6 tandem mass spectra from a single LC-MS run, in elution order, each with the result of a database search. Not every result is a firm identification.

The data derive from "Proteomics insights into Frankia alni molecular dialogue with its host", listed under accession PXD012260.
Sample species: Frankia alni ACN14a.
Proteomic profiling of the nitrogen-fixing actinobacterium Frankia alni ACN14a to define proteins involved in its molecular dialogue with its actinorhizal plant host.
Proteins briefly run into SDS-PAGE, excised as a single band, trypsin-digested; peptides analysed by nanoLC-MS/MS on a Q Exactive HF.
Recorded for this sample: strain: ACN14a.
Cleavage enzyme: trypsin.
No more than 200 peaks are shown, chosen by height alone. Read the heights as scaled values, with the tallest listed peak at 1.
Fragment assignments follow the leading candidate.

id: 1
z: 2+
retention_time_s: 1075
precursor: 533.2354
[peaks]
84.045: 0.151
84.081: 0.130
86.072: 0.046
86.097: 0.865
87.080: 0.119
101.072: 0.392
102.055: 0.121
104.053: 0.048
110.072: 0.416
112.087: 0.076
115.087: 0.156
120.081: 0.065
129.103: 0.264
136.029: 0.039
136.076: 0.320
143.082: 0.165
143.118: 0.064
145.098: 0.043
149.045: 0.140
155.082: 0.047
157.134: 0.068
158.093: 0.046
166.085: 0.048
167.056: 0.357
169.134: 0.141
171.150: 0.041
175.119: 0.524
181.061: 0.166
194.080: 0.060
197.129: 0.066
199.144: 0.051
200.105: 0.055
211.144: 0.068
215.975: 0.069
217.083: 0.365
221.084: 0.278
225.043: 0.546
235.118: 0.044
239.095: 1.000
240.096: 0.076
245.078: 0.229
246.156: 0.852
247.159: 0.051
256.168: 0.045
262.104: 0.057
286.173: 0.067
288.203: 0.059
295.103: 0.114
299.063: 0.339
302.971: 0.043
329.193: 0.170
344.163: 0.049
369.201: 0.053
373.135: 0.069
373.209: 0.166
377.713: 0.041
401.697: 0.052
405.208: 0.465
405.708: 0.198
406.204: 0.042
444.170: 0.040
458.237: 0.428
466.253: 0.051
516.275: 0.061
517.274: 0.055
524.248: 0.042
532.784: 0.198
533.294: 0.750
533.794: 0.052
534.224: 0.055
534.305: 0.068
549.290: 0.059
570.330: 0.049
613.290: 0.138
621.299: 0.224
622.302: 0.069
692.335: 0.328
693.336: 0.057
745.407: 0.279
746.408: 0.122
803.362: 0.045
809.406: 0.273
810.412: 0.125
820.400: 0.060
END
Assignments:
- y1, 175.119
- y2, 246.156
- y4, 458.237
- y5, 621.299
- y6, 692.335
- y7, 820.400
- b2, 245.078
- b3, 373.135
- b4, 444.170
- y1-NH3, 158.093
- y7-NH3, 803.362
- y7-H2O++, 401.697
- a2, 217.083
- immonium E-H2O, 84.045
- immonium Q, 101.072
- immonium E, 102.055
- immonium R-NH3, 112.087
- immonium Y, 136.076
- y2 iso1, 247.159
- y5 iso1, 622.302
- y6 iso1, 693.336
First choice: DEQAYPDAR selected as M+1 (prob. 99%)

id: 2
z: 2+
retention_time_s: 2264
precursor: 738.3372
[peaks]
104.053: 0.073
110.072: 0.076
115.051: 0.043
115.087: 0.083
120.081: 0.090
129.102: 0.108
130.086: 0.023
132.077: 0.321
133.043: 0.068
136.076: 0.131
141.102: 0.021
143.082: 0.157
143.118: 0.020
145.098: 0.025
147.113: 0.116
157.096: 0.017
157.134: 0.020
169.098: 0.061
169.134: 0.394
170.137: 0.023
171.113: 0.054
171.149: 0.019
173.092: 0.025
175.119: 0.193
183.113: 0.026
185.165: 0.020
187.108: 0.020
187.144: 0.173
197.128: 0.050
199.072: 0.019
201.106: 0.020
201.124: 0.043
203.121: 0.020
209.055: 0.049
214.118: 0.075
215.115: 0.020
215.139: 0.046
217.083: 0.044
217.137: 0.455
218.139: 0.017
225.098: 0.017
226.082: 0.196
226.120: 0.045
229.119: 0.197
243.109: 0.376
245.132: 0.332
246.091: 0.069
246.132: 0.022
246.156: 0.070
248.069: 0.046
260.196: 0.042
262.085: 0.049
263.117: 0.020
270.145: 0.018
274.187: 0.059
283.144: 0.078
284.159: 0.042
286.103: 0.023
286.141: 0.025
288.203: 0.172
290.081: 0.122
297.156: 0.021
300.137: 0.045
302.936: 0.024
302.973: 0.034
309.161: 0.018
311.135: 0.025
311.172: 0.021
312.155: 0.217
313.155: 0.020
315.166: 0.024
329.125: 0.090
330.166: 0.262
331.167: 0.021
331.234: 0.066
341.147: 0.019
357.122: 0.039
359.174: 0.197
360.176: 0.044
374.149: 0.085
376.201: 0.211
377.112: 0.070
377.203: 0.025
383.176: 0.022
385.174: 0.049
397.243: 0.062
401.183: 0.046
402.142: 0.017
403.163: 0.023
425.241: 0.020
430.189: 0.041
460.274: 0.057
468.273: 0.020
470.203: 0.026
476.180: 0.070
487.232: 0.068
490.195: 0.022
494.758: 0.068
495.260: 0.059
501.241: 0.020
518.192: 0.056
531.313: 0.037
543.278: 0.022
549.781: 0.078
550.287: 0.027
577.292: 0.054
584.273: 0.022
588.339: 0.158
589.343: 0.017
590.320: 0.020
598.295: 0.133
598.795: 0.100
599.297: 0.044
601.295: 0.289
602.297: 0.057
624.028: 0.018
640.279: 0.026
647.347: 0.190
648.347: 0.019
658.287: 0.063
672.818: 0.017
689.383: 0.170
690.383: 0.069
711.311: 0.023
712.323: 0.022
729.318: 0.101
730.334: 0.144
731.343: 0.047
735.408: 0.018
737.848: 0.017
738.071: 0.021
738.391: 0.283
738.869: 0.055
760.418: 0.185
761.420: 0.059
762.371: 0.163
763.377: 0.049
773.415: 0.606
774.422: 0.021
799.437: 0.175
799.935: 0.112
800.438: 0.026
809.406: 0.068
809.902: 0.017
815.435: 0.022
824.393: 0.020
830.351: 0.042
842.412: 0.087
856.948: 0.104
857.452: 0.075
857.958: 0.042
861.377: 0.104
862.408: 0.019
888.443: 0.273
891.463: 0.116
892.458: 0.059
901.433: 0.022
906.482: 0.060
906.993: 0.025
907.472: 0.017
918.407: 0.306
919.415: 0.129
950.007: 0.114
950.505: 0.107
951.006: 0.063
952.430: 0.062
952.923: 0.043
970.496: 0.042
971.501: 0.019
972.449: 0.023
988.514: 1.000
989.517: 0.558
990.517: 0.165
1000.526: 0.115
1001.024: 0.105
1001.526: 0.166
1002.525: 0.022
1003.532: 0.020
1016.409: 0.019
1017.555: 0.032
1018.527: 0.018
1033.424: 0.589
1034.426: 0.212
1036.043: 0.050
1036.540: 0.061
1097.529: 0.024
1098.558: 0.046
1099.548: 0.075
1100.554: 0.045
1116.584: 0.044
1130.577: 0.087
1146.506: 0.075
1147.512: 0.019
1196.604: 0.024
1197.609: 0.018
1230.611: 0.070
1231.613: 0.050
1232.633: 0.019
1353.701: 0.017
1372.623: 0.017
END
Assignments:
- y1, 175.119
- y2, 246.156
- y5, 601.295
- y6, 730.334
- y7, 861.377
- y8, 918.407
- y9, 1033.424
- y10, 1146.506
- b2, 229.119
- b3, 330.166
- y5-NH3, 584.273
- y9-NH3, 1016.409
- b3-H2O, 312.155
- b4-H2O, 425.241
- b7-NH3, 729.318
- a2, 201.124
- int(IN[Deamidated]G), 286.141
- immonium M, 104.053
- b3-H2O iso1, 313.155
- b3 iso1, 331.167
- y5 iso1, 602.297
- y6 iso1, 731.343
- y8 iso1, 919.415
- y9 iso1, 1034.426
- y10 iso1, 1147.512
First choice: LDTIN[Deamidated]GMEPEEAR (prob. 99%)

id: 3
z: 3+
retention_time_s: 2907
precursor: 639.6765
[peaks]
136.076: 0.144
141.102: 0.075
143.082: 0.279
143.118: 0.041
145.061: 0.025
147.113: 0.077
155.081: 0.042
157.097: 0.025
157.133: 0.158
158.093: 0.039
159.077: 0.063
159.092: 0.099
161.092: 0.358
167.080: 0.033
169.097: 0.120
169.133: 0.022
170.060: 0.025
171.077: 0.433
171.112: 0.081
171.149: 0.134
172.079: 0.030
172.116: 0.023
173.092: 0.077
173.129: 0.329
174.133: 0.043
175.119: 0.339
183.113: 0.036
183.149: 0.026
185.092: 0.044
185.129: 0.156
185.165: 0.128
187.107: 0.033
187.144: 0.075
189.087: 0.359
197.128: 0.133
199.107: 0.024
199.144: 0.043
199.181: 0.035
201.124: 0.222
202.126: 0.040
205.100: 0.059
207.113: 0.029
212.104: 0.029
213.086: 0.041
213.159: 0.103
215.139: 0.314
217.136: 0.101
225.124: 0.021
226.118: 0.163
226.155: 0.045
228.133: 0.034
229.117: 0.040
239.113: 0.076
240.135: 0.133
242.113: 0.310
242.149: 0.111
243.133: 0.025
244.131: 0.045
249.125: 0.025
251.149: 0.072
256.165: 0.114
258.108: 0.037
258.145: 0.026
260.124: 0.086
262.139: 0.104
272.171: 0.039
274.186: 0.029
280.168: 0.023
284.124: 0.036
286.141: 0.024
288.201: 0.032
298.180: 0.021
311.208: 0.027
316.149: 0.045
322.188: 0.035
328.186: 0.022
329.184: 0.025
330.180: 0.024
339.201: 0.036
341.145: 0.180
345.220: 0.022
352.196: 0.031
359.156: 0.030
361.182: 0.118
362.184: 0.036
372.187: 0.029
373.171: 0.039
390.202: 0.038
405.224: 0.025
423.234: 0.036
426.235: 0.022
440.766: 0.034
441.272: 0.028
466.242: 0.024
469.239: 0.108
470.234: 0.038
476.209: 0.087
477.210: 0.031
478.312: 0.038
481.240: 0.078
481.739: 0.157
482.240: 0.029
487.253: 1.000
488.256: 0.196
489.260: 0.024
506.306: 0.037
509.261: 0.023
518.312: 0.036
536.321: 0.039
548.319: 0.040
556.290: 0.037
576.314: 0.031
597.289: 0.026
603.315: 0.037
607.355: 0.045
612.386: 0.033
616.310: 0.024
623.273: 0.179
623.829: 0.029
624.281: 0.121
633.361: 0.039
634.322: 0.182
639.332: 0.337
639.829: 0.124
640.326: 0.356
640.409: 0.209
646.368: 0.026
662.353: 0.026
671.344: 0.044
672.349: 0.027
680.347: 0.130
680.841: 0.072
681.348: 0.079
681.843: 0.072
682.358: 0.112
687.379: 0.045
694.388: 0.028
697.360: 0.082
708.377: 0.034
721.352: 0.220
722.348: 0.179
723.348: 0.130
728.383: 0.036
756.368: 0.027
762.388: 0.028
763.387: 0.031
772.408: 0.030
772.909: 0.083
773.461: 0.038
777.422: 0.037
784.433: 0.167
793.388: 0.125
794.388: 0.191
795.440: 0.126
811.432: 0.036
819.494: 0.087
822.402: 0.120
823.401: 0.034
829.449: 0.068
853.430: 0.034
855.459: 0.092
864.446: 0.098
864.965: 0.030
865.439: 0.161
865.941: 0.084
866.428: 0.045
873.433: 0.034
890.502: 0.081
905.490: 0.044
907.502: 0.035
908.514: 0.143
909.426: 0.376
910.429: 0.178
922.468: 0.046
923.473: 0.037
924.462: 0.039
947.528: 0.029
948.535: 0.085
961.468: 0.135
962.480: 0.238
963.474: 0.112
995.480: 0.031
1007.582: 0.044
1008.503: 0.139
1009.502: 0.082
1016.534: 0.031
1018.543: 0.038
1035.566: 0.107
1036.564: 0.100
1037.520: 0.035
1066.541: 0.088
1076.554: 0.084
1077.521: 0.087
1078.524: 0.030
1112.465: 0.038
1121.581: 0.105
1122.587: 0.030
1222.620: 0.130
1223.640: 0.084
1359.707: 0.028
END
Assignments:
- y1, 147.113
- y2, 262.139
- y3, 390.202
- y4, 487.253
- y4++, 244.131
- y5, 634.322
- y6, 721.352
- y6++, 361.182
- y7, 822.402
- y8, 909.426
- y9, 1008.503
- y10, 1121.581
- y11, 1222.620
- y12, 1359.707
- y12++, 680.347
- y14++, 772.408
- b2, 189.087
- b3, 260.124
- b7, 694.388
- b8, 795.440
- b9, 908.514
- b10, 1007.582
- y3-H2O, 372.187
- y3-NH3, 373.171
- y4-H2O, 469.239
- y4-NH3, 470.234
- y5-H2O, 616.310
- y11-NH3++, 603.315
- y12-H2O++, 671.344
- y13-NH3++, 728.383
- y16-H2O++, 855.459
- b2-H2O, 171.077
- b3-H2O, 242.113
- b5-H2O, 426.235
- b8-H2O, 777.422
- b9-H2O, 890.502
- a2, 161.092
- int(ALA), 256.165
- int(ALH), 322.188
- int(PQD), 341.145
- int(LHT), 352.196
- int(ALHT), 423.234
- b2-H2O iso1, 172.079
- y4 iso1, 488.256
- y4 iso2, 489.260
- y14++ iso1, 772.909
- y7 iso1, 823.401
- y8 iso1, 910.429
- y9 iso1, 1009.502
- y10 iso1, 1122.587
First choice: STALALHTLVSTSFPQDK selected as M+1 (prob. 99%)

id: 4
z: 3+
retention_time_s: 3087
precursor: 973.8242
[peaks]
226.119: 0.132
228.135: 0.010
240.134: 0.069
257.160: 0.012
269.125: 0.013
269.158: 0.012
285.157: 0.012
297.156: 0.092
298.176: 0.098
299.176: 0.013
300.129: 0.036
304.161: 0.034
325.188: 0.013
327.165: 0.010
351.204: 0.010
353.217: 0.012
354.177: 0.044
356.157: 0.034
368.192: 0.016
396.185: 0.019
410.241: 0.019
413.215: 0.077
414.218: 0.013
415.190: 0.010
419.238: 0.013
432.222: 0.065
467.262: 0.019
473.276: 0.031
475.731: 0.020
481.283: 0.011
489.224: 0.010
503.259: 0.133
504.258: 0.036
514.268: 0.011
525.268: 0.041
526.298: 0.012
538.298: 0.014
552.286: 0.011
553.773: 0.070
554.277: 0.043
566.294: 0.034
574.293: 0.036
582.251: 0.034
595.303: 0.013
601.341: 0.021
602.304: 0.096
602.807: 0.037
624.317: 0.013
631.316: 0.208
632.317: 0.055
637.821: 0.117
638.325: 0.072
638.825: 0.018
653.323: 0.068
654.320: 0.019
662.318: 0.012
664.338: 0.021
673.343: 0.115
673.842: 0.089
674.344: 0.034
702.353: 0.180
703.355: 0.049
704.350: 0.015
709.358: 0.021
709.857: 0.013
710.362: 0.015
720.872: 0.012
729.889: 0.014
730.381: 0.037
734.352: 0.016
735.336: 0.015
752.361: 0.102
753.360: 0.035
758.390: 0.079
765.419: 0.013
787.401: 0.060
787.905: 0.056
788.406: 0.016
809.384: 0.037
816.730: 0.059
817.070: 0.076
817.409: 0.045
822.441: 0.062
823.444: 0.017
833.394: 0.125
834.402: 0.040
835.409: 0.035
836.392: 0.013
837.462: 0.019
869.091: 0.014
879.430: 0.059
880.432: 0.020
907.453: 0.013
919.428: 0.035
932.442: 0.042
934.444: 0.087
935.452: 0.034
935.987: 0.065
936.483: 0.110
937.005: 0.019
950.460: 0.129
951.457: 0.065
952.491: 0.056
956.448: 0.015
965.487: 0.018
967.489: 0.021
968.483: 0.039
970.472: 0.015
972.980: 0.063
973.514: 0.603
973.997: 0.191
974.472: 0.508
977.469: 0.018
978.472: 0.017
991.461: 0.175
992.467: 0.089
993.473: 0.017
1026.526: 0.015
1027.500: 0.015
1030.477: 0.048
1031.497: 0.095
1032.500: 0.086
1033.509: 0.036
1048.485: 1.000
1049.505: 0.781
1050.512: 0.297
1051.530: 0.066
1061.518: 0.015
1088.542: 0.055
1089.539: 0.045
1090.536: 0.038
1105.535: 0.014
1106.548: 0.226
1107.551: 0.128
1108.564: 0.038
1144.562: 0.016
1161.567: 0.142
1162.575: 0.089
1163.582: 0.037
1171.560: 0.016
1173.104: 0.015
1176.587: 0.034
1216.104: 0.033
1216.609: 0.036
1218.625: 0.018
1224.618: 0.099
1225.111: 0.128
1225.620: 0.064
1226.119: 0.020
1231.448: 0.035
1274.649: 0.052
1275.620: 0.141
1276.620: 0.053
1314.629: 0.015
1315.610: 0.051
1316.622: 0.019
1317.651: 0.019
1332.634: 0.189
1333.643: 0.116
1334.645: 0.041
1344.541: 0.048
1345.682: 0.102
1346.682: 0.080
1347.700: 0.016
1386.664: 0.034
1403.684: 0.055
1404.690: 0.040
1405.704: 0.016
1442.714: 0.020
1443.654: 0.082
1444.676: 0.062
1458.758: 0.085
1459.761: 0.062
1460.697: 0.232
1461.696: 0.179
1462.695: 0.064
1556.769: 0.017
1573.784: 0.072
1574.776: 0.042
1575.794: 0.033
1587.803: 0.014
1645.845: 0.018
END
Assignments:
- y2, 304.161
- y3, 432.222
- y4, 503.259
- y5, 574.293
- y6, 631.316
- y7, 702.353
- y8, 833.394
- y9, 934.444
- y10, 991.461
- y11, 1048.485
- y12, 1161.567
- y13, 1275.620
- y14, 1332.634
- y15, 1403.684
- y16, 1460.697
- y17, 1573.784
- y17++, 787.401
- y30+++, 907.453
- b3, 298.176
- b6, 566.294
- b7, 653.323
- b9, 879.430
- b10, 950.460
- b12, 1106.548
- b14, 1274.649
- b15, 1345.682
- b16, 1458.758
- y3-NH3, 415.190
- y11-H2O, 1030.477
- y14-H2O, 1314.629
- y14-NH3, 1315.610
- y15-NH3, 1386.664
- y16-NH3, 1443.654
- y17-NH3, 1556.769
- b10-H2O, 932.442
- b12-H2O, 1088.542
- a6, 538.298
- precursor-H2O+++, 967.489
- int(GPA), 226.119
- int(NI), 228.135
- int(PAA), 240.134
- int(PGN), 269.125
- int(GNI), 285.157
- int(GPAA), 297.156
- int(GAGN), 300.129
- int(AVGP), 325.188
- int(PVPG), 351.204
- int(PAAL), 353.217
- int(PGNS), 356.157
- int(VPGN), 368.192
- int(PAALG), 410.241
- int(PGNSPE), 582.251
- b3 iso1, 299.176
- y4 iso1, 504.258
- y6 iso1, 632.317
- y7 iso1, 703.355
- y17++ iso1, 787.905
- y17++ iso2, 788.406
- y8 iso1, 834.402
- y8 iso2, 835.409
- b9 iso1, 880.432
- y9 iso1, 935.452
- b10 iso1, 951.457
- y10 iso1, 992.467
- y10 iso2, 993.473
- b12-H2O iso1, 1089.539
- b12-H2O iso2, 1090.536
- b12 iso1, 1107.551
- y12 iso1, 1162.575
- y12 iso2, 1163.582
- y13 iso1, 1276.620
- y14-NH3 iso1, 1316.622
- y14 iso1, 1333.643
- y14 iso2, 1334.645
- b15 iso1, 1346.682
- y15 iso1, 1404.690
- y15 iso2, 1405.704
- b16 iso1, 1459.761
- y16 iso1, 1461.696
- y16 iso2, 1462.695
- y17 iso1, 1574.776
First choice: TPVPGNSPEAVGPAALGAGNIGGTMAGAAQER selected as M+1 (prob. 98%)

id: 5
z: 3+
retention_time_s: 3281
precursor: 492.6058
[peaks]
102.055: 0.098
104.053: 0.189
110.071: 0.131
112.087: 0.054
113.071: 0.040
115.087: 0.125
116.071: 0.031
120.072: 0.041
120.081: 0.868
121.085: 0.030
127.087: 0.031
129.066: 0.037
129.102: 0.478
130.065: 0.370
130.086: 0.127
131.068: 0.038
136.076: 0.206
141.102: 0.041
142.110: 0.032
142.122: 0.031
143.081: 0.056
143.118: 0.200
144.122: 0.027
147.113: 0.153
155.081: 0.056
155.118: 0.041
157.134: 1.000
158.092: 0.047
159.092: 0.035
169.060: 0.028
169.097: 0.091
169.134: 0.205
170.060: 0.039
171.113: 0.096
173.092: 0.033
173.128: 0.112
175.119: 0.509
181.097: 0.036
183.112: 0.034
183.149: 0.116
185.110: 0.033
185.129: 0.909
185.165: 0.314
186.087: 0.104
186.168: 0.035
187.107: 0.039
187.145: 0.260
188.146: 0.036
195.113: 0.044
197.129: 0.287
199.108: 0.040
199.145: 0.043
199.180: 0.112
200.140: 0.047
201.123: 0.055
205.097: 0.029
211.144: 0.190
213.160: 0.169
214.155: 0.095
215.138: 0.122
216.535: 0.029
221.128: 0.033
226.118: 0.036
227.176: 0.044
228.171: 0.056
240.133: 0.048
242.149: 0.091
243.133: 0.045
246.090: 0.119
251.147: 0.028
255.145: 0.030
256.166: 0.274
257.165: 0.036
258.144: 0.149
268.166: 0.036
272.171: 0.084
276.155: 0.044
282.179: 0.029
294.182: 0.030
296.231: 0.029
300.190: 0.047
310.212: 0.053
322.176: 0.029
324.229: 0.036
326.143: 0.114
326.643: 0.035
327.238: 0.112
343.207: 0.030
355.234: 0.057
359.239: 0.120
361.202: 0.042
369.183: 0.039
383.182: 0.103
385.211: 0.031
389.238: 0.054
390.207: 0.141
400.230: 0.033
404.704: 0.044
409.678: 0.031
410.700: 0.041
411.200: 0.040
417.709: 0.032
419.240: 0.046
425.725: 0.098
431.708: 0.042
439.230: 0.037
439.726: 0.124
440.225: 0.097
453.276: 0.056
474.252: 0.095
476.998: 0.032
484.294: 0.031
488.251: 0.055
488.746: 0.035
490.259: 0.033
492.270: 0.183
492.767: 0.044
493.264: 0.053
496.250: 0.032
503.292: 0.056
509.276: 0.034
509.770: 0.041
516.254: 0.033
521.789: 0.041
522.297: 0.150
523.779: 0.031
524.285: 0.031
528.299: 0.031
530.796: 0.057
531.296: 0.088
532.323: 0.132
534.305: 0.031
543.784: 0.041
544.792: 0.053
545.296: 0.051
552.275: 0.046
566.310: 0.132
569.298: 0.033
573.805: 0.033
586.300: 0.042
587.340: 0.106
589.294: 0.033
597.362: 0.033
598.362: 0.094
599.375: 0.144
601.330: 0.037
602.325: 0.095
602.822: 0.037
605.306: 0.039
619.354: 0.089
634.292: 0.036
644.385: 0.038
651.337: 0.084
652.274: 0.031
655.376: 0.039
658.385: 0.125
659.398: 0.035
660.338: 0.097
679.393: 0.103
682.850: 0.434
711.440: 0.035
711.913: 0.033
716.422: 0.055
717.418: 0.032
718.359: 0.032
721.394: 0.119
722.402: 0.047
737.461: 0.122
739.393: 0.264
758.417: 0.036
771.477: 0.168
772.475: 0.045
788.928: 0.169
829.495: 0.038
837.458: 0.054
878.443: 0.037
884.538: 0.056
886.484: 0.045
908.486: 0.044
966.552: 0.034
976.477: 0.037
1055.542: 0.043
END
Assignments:
- y1, 175.119
- y4, 390.207
- y5, 503.292
- y7, 721.394
- y7++, 361.202
- y8++, 425.725
- b2, 185.129
- b3, 242.149
- y1-NH3, 158.092
- y10-NH3++, 509.276
- y11-NH3++, 544.792
- a2, 157.134
- a3, 214.155
- precursor+++, 492.270
- int(GAG), 186.087
- int(AAL), 256.166
- immonium E, 102.055
- immonium R-NH3, 112.087
- immonium F, 120.081
- immonium F iso1, 121.085
- y11-NH3++ iso1, 545.296
- y7 iso1, 722.402
First choice: LAGAGAALEFAIGTGR selected as M+1 (prob. 55%); else anything else (prob. 45%)

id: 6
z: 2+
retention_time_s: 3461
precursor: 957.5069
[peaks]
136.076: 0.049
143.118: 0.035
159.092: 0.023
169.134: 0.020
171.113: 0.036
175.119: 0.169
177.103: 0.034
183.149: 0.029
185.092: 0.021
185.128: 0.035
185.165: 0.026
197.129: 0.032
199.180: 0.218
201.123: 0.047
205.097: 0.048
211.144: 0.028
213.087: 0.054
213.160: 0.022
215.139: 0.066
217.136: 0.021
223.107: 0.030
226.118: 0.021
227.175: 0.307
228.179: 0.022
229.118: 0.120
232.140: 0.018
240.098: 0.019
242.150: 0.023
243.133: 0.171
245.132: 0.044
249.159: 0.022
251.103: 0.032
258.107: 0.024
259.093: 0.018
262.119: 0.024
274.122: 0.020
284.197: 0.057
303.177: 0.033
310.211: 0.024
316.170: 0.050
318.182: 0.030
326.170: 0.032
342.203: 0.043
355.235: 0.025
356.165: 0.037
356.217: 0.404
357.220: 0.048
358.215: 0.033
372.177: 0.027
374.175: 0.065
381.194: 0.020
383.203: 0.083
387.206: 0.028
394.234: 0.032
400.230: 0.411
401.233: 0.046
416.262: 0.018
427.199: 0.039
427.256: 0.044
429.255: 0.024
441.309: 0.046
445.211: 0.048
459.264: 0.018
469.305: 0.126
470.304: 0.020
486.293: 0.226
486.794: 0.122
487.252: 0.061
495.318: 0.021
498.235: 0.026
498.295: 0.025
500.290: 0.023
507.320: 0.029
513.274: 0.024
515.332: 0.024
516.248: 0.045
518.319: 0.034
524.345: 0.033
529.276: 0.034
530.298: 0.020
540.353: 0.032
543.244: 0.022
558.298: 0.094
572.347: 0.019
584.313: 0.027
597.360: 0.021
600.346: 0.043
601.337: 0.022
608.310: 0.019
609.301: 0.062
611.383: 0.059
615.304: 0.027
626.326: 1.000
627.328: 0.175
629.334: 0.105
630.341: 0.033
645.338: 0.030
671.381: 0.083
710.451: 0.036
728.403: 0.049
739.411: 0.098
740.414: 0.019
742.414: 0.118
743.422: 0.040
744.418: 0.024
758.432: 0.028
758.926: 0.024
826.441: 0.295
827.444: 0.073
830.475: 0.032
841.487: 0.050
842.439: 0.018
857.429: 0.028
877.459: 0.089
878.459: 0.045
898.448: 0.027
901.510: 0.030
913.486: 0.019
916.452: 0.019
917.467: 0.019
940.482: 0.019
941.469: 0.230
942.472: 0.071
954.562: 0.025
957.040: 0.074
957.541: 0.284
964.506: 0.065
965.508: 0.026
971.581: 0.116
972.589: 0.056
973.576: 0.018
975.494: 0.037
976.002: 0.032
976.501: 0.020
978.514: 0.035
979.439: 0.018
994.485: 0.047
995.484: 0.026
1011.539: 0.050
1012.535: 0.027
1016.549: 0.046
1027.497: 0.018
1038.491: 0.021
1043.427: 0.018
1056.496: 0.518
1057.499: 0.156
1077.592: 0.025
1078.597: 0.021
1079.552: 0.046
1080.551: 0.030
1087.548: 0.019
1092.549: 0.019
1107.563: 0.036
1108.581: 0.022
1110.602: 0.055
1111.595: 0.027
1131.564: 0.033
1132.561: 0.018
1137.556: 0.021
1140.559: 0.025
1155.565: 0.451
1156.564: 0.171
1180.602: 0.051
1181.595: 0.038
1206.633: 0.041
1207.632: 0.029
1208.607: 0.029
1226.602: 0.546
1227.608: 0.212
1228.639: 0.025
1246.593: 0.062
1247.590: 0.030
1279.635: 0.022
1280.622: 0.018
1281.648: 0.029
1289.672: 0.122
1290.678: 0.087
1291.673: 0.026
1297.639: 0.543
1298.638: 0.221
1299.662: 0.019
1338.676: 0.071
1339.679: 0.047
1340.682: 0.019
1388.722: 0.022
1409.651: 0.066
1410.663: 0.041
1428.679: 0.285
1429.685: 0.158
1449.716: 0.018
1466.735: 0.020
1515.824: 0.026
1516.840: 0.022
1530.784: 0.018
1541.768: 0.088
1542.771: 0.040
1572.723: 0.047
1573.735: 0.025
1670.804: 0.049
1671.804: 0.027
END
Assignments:
- y1, 175.119
- y2, 232.140
- y3, 303.177
- y4, 400.230
- y7, 742.414
- y8, 857.429
- y9, 994.485
- y10, 1107.563
- y11, 1206.633
- y14, 1515.824
- y14++, 758.432
- y16++, 913.486
- b2, 251.103
- b5, 608.310
- y4-NH3, 383.203
- b8-H2O, 901.510
- a2, 223.107
- immonium Y, 136.076
- immonium W, 159.092
- y4 iso1, 401.233
- y7 iso1, 743.422
- y9 iso1, 995.484
- y11 iso1, 1207.632
- y14 iso1, 1516.840
First choice: SYFPLVVLHDVGWPAGR selected as M+1 (prob. 55%); else anything else (prob. 45%)